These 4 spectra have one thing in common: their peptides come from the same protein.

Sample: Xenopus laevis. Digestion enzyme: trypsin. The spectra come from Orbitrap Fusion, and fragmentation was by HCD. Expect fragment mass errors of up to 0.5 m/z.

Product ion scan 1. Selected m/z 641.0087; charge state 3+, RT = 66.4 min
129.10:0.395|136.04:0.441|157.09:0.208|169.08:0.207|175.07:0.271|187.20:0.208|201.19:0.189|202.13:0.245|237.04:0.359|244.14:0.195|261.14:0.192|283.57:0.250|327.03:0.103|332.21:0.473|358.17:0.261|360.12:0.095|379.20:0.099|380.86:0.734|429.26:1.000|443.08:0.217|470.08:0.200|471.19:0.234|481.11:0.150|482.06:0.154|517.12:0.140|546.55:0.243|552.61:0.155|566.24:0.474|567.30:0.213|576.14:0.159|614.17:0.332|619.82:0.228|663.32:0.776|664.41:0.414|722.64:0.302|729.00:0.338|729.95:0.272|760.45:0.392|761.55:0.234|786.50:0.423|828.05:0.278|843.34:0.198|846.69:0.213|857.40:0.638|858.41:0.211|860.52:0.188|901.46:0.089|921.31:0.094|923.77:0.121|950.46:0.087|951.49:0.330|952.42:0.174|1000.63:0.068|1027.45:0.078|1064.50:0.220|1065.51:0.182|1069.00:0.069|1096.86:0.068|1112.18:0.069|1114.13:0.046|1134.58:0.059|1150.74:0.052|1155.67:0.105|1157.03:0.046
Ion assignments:
ion	m/z
y2	244.14
y5	566.24
y6	663.32
y6^2	332.21
y7	760.45
y7^2	380.86
y8	857.40
y8^2	429.26
b8	951.49
b9	1064.50
y1-18	129.10
y16-18^2	901.46
b3-18	360.12
b5-18	576.14
a2	237.04
imm Y	136.04
y7+i	761.55
y8+i	858.41
b8+i	952.42
b9+i	1065.51
Top hit: TYITDPPYIPPPPPQPK
Est. probability: 99%
Competing matches: none close

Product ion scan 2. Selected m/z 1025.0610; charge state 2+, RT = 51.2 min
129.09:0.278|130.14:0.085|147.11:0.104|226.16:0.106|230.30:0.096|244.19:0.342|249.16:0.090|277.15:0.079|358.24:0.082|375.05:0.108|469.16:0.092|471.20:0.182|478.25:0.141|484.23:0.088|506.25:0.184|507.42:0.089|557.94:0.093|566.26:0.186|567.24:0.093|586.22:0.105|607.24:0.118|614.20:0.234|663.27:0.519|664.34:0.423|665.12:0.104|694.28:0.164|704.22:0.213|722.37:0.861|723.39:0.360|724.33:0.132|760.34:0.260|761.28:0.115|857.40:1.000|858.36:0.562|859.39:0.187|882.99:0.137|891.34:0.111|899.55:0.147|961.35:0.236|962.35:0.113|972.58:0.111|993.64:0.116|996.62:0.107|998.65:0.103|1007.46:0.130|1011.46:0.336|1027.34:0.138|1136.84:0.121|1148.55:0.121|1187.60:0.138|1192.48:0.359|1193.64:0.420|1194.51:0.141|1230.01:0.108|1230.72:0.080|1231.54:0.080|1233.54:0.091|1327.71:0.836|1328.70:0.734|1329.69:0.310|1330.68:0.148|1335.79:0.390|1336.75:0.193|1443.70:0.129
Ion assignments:
ion	m/z
y1	147.11
y2	244.19
y4	469.16
y5	566.26
y6	663.27
y7	760.34
y8	857.40
y11	1230.72
y12	1327.71
b4	506.25
b5	607.24
b6	722.37
b10	1192.48
y1-18	129.09
b3-18	375.05
b6-18	704.22
a4	478.25
a6	694.28
y5+i	567.24
b6+i	723.39
y7+i	761.28
y8+i	858.36
y12+i	1328.70
Top hit: KTYITDPPYIPPPPPQPK
Est. probability: 99%
Competing matches: none close

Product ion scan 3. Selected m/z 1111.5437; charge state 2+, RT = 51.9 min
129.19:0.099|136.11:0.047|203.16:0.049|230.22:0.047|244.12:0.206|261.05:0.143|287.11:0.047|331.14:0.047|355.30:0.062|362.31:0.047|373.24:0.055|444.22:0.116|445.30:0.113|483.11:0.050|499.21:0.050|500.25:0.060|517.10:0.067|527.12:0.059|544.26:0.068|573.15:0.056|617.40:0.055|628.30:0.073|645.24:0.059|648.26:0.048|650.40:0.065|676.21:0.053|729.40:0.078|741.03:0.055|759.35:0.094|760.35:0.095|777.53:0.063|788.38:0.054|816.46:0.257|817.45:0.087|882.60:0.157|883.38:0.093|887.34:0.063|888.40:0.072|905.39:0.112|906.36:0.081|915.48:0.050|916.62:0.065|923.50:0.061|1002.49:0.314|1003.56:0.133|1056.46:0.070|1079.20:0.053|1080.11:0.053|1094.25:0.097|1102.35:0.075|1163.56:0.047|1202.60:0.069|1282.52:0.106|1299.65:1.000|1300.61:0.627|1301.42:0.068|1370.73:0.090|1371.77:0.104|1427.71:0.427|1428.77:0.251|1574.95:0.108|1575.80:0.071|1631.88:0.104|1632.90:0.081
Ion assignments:
ion	m/z
y2	244.12
y4	500.25
y5	628.30
y6	729.40
y7	816.46
y8	915.48
y9	1002.49
y12	1299.65
y12^2	650.40
y13	1370.73
y14	1427.71
y15	1574.95
y16	1631.88
b2	261.05
b6	648.26
b9	923.50
y1-18	129.19
y3-17	355.30
b5-18	573.15
b9-18	905.39
y7+i	817.45
y9+i	1003.56
y12+i	1300.61
y14+i	1428.77
y15+i	1575.80
y16+i	1632.90
Top hit: METTQGFGAPSISVSTQQQPK
Est. probability: 99%
Competing matches: none close

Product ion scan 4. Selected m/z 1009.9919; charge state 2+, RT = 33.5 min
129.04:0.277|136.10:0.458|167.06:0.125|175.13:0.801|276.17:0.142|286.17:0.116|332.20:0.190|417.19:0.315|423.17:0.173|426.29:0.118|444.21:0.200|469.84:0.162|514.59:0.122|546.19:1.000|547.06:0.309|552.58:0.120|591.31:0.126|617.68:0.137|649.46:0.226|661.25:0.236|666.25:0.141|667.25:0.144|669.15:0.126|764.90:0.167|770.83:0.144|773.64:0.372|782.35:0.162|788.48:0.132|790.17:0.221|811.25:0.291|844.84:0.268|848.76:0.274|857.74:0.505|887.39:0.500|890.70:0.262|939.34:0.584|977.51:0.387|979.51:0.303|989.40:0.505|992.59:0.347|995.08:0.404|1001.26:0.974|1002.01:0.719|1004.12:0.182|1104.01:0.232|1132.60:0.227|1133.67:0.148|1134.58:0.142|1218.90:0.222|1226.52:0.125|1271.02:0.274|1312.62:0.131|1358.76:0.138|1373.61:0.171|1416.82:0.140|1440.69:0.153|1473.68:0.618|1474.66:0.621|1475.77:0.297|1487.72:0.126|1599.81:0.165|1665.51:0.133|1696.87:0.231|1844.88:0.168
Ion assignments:
ion	m/z
y1	175.13
y3	417.19
y4	546.19
y5	661.25
y7	887.39
y13^2	773.64
y15^2	857.74
y16^2	939.34
b11	1132.60
b13	1358.76
b14	1473.68
b17	1844.88
y2-18	286.17
y10-17	1226.52
y11-18	1312.62
y14-17	1599.81
y15-17	1696.87
precursor-18^2	1001.26
imm Y	136.10
y4+i	547.06
b11+i	1133.67
b14+i	1474.66
Top hit: AAYPAQSSSLRPEDELER
Est. probability: 99%
Competing matches: none close

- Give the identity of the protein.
  LIM domain containing preferred translocation partner in lipoma L homeolog isoform X1 (lpp.L, A0A1L8GA84).

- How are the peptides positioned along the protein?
  METTQGFGAPSISVSTQQQPK (23-43), KTYITDPPYIPPPPPQPK (376-393), TYITDPPYIPPPPPQPK (377-393), AAYPAQSSSLRPEDELER (394-411).

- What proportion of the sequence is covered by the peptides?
  Coverage 9% (57/628 residues).